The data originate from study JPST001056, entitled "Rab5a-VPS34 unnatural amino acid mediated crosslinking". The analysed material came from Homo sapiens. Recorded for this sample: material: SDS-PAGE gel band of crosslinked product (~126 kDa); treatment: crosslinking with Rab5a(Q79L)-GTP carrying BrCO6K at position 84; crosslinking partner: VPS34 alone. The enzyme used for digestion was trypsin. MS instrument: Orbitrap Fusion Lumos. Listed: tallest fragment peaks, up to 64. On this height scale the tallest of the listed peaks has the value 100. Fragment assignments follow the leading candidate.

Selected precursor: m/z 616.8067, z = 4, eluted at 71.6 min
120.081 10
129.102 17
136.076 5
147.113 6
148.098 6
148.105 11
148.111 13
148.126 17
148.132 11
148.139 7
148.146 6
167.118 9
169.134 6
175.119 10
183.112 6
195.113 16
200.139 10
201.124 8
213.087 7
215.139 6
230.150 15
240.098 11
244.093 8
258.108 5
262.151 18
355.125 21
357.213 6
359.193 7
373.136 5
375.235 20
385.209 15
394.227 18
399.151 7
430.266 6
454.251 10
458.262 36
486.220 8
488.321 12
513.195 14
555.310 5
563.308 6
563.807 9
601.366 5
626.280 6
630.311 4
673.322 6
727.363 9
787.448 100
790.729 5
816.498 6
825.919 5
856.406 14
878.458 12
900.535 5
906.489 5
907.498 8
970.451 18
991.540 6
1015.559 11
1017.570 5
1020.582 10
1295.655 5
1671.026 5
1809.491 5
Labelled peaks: 175.119 -> y1 +R, 262.151 -> y2 +S, 375.235 -> y3 +I, 488.321 -> y4 +L, 230.150 -> b2 +TK, 359.193 -> b3 +E, 458.262 -> b4 +V, 555.310 -> b5 +P, 727.363 -> b7 +DG, 856.406 -> b8 +E, 970.451 -> b9 +N, 878.458 -> y7-H2O, 991.540 -> y8-H2O, 430.266 -> a4, 355.125 -> internal EQD-H2O, 357.213 -> internal KEV, 373.136 -> internal EQD, 399.151 -> internal PDGE, 486.220 -> internal ENLE, 513.195 -> internal PDGEN, 626.280 -> internal PDGENL, 120.081 -> immonium F
What it could be:
1. TKEVPDGENLEQDLC(cam)TFLISR (99%)
Mods: carbamidomethylation on C15
Monoisotopic mass: 2463.1952 Da
Intensity explained: 38%
Backbone bonds with an ion: 11 of 20
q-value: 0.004
Species: Homo sapiens
Residues whose order the peaks leave open: T1-K2, D6-G7, L10-F17